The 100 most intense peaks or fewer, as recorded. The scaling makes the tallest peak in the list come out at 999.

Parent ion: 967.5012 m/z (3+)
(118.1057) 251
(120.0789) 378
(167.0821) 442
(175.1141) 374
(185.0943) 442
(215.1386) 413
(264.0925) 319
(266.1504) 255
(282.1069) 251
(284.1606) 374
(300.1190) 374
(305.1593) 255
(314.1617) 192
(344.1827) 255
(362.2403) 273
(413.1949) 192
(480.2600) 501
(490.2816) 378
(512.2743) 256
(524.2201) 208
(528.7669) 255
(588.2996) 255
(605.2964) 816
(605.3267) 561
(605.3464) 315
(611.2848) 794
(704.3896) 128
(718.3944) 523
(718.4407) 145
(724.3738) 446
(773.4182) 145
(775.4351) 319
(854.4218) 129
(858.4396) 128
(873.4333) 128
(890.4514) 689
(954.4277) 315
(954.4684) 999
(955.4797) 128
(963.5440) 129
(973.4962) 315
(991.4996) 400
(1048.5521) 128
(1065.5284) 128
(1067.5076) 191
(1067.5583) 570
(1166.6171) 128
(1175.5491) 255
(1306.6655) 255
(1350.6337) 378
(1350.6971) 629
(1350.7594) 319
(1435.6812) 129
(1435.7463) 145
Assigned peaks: 480.26 y4+; 611.28 y5+; 724.37 y6+; 954.47 y8+; 1067.56 y9+; 1166.62 y10+; 1350.70 y12+; 854.42 y15++; 362.24 b1+; 605.33 b3+; 718.39 b4+; 775.44 b5+; 890.45 b6+; 991.50 b7+; 1306.67 b10+; 1435.75 b11+; 305.16 y2-NH3+; 588.30 b3-NH3+; 873.43 b6-NH3+; 973.50 b7-H2O+; 215.14 internal TL; 266.15 internal PSV-H2O; 282.11 internal DPS-H2O; 284.16 internal PSV; 300.12 internal DPS; 344.18 internal TLE; 118.11 reporter; 955.48 y8+ 13C
Proposed sequence: (itraq8)-GQDLGDTTTLEDPSVITEIMSAFR, 99%
Modified residues: an iTRAQ 8-plex tag on the N-terminus
Elemental formula: C117[13C]7H202N31[15N]O45S
Mass error: +13.4 ppm
Backbone bonds with an ion: 16 of 23
From protein: Acetyl-coenzyme A synthetase (Acss1, D3ZZN3)
Measured neutral mass: 2899.482 Da

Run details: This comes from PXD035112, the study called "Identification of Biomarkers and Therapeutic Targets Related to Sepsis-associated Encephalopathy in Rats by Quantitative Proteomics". Biological source: Rattus norvegicus. The sample: strain: Sprague-Dawley; material: whole brain tissue; time: 24 h after surgery; mixed groups: cecal ligation and puncture sepsis and sham surgery. Proteins were subjected to digestion with trypsin. The experiment used TripleTOF 5600 as its mass spectrometer.